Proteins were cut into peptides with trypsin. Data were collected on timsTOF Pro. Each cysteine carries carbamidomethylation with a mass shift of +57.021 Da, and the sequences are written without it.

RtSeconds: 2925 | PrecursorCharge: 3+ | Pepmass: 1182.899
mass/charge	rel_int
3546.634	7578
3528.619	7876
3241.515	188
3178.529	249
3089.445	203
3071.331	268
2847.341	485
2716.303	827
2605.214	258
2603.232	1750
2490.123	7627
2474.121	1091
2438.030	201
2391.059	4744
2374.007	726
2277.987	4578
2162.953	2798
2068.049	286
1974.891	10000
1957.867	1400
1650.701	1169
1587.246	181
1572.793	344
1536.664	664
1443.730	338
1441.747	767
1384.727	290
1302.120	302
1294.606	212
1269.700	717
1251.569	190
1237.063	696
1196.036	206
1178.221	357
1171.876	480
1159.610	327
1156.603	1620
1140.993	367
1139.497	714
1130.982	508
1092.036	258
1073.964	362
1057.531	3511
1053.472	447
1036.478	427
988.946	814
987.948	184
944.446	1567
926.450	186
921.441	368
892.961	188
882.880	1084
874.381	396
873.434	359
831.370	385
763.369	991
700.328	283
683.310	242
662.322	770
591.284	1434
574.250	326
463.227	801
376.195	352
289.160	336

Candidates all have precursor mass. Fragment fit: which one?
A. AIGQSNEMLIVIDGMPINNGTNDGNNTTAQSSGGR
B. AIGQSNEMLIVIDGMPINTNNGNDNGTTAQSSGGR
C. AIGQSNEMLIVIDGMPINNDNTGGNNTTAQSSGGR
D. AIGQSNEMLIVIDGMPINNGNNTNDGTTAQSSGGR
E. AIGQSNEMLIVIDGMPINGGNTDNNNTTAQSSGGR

Answer: D
b and y ions matched to peaks: 32 for A, 31 for B, 31 for C, 36 for D and 31 for E.

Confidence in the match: confident, 99%
Fragment ions:
* 289.160 = y3
* 376.195 = y4
* 463.227 = y5
* 591.284 = y6
* 662.322 = y7
* 763.369 = y8
* 921.441 = y10
* 1036.478 = y11
* 1251.569 = y13
* 683.310 = y14^2
* 1536.664 = y16
* 1650.701 = y17
* 882.880 = y18^2
* 1974.891 = y20
* 987.948 = y20^2
* 1053.472 = y21^2
* 2162.953 = y22
* 2277.987 = y23
* 1139.497 = y23^2
* 2391.059 = y24
* 1196.036 = y24^2
* 2490.123 = y25
* 2603.232 = y26
* 1302.120 = y26^2
* 2716.303 = y27
* 2847.341 = y28
* 700.328 = b7
* 831.370 = b8
* 944.446 = b9
* 1057.531 = b10
* 1156.603 = b11
* 1269.700 = b12
* 1384.727 = b13
* 1441.747 = b14
* 1572.793 = b15
* 2068.049 = b20
* 574.250 = y6-NH3
* 874.381 = y18-NH3^2
* 1957.867 = y20-NH3
* 1130.982 = y23-NH3^2
* 2374.007 = y24-NH3
* 1237.063 = y25-NH3^2
* 926.450 = b9-H2O
* 3241.515 = b32-NH3